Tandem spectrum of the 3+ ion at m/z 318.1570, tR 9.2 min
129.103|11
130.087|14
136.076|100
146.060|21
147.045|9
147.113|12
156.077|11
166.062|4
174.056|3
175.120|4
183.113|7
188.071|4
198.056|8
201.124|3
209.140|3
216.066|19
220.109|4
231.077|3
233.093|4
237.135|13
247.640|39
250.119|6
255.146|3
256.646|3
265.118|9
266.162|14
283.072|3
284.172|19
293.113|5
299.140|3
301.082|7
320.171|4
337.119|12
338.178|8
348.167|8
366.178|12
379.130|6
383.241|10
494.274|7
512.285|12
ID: NYYEVHK - very high
PTMs: none
Molecular formula: C44H61N11O13
Measured neutral mass: 951.449 Da
Peak identities:
129.103|11 = y1-H2O
130.087|14 = y1-NH3
136.076|100 = imm(Y)
146.060|21 = n/a
147.045|9 = n/a
147.113|12 = y1
156.077|11 = n/a
166.062|4 = n/a
174.056|3 = n/a
175.120|4 = n/a
183.113|7 = n/a
188.071|4 = n/a
198.056|8 = n/a
201.124|3 = n/a
209.140|3 = internal VH-CO
216.066|19 = n/a
220.109|4 = n/a
231.077|3 = n/a
233.093|4 = n/a
237.135|13 = internal VH
247.640|39 = y4-H2O++
250.119|6 = a2
255.146|3 = n/a
256.646|3 = y4++
265.118|9 = internal YE-CO
266.162|14 = y2-H2O
283.072|3 = n/a
284.172|19 = y2
293.113|5 = internal YE
299.140|3 = n/a
301.082|7 = n/a
320.171|4 = n/a
337.119|12 = n/a
338.178|8 = y5++
348.167|8 = internal EVH-H2O
366.178|12 = internal EVH
379.130|6 = n/a
383.241|10 = y3
494.274|7 = y4-H2O
512.285|12 = y4

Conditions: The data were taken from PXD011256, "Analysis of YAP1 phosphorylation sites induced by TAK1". Taxon: Homo sapiens. Recorded for this sample: strain: HEK293T; material: cells; genotype: Flag-YAP with HA-TAK1 overexpression; extract: anti-Flag immunoprecipitate (YAP). Digestion: trypsin. Instrument: LTQ Orbitrap Elite; fragmentation: HCD.